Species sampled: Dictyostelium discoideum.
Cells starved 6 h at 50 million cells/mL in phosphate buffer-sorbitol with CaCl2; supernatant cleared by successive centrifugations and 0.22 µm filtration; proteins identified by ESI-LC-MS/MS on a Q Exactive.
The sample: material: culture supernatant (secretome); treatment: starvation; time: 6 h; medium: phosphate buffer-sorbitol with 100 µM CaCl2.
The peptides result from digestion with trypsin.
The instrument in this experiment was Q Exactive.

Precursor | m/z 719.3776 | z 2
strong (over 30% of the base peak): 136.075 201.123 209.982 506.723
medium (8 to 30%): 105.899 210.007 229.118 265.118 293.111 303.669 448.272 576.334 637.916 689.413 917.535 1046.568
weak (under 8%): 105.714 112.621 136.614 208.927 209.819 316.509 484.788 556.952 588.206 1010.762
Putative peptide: DLYEDLIQSTLK
Match confidence: 99%
Could also be: none found
Precursor error: +0.5 ppm
Matched intensity: 37%
Cleavages seen: 6 of 11
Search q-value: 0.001
Species: Dictyostelium discoideum
Neutral mass: 1436.741 Da
Peaks accounted for: Imm-Y 136.075, a2 201.123, b2 229.118, y4 448.272, y5 576.334, y6 689.413, y8 917.535, y9 1046.568